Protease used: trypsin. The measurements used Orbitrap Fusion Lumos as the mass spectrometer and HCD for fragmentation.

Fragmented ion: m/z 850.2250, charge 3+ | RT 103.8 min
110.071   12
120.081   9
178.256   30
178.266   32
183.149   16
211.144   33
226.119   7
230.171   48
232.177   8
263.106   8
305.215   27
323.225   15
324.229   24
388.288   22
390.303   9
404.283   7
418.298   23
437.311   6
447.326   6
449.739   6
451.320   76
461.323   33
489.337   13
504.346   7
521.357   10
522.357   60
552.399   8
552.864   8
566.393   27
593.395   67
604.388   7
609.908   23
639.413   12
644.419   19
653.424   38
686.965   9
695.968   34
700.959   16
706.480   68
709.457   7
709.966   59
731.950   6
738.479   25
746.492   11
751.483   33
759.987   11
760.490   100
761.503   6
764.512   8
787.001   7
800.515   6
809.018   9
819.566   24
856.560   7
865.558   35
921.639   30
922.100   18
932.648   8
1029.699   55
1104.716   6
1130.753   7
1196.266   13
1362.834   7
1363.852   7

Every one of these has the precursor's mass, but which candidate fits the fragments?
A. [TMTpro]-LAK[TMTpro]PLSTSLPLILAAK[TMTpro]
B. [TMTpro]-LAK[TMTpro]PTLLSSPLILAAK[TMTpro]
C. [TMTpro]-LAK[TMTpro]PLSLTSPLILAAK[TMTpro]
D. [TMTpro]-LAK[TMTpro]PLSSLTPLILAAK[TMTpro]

[TMTpro]-LAK[TMTpro]PLSSLTPLILAAK[TMTpro], listed as D.

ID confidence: high
Lower-ranked matches: [TMTpro]-LAK[TMTpro]PLSSLTPLIIAAK[TMTpro], very low
What each peak is, assuming the first: 451.320 [y1]; 522.357 [y2]; 593.395 [y3]; 706.480 [y4]; 819.566 [y5]; 932.648 [y6]; 1029.699 [y7]; 1130.753 [y8]; 709.457 [y11++]; 418.298 [b1]; 489.337 [b2]; 921.639 [b3]; 461.323 [b3++]; 566.393 [b5++]; 609.908 [b6++]; 653.424 [b7++]; 709.966 [b8++]; 760.490 [b9++]; 809.018 [b10++]; 865.558 [b11++]; 922.100 [b12++]; 504.346 [y2-H2O]; 644.419 [b7-H2O++]; 700.959 [b8-H2O++]; 751.483 [b9-H2O++]; 856.560 [b11-H2O++]; 390.303 [a1]; 183.149 [internal PL-CO]; 211.144 [internal PL]; 324.229 [internal PLI]; 437.311 [internal PLIL]; 305.215 [cleaved tag]